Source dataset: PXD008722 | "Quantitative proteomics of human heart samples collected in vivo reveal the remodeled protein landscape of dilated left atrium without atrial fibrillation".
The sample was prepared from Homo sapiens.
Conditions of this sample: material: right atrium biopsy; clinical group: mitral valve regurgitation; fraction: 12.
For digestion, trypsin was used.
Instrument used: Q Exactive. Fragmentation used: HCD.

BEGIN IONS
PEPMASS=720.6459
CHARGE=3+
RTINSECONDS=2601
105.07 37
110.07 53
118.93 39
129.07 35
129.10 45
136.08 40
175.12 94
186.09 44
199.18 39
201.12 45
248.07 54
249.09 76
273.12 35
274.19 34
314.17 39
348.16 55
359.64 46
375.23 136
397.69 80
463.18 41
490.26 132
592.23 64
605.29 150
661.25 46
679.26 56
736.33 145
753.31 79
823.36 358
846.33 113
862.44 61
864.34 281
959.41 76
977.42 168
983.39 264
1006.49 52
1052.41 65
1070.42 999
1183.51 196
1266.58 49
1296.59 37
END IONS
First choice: M(ox)TVDESGQLISC(cam)SMDDTVR
Assignment confidence: 0.99
Calculated monoisotopic mass: 2158.9181 Da; Mass error: -1.0 ppm; Taxon: Homo sapiens; Neutral mass: 2158.916 Da
Ion assignments: 175.12 y1 | 186.09 internal-GQ | 201.12 internal-TV | 248.07 internal-SC(cam) | 249.09 b2 | 273.12 internal-SGQ | 274.19 y2 | 348.16 b3 | 375.23 y3 | 463.18 b4 | 490.26 y4 | 592.23 b5 | 605.29 y5 | 661.25 b6-H2O | 679.26 b6 | 736.33 y6 | 823.36 y7 | 846.33 b8-H2O | 864.34 b8 | 959.41 b9-H2O | 977.42 b9 | 983.39 y8 | 1052.41 y9-H2O | 1070.42 y9 | 1183.51 y10 | 1296.59 y11